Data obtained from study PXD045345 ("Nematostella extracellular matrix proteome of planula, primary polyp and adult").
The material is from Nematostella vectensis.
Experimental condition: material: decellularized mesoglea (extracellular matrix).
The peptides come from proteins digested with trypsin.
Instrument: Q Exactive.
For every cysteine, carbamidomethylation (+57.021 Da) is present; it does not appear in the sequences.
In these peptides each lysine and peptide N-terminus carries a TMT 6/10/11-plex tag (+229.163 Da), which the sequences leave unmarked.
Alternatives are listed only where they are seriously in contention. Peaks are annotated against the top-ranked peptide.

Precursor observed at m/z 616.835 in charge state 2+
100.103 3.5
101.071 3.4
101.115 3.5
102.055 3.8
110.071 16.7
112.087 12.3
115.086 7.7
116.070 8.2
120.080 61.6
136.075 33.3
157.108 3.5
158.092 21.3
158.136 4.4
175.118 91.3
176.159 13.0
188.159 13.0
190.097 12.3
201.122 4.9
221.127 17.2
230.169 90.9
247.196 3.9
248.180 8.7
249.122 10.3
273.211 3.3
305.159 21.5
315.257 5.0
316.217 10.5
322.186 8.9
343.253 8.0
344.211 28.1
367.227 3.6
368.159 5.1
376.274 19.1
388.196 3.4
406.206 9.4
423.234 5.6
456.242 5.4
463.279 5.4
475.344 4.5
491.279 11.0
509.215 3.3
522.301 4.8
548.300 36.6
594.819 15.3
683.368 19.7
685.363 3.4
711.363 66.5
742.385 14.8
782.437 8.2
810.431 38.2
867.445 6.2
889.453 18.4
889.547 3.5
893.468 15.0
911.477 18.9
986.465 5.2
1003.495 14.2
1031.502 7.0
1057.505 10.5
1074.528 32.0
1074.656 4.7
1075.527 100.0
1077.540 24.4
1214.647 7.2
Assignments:
175.12 → y1
322.19 → y2
423.23 → y3
522.30 → y4
685.36 → y5
742.39 → y6
889.45 → y7
344.21 → b1
491.28 → b2
548.30 → b3
711.36 → b4
810.43 → b5
911.48 → b6
157.11 → y1-18
158.09 → y1-17
305.16 → y2-17
406.21 → y3-17
893.47 → b6-18
316.22 → a1
683.37 → a4
782.44 → a5
201.12 → int. VT
221.13 → int. TF-28
249.12 → int. TF
368.16 → int. FGY
112.09 → imm(R-17)
120.08 → imm(F)
136.08 → imm(Y)
230.17 → intact tag
Peptide candidates:
1. NFGYVTFR	confident, 99%
Modifications: only the fixed ones
Calculated mass: 1231.6552 Da
Explained intensity: 64%
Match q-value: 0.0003
Precursor neutral mass: 1231.655 Da
Residues the ladder does not order: none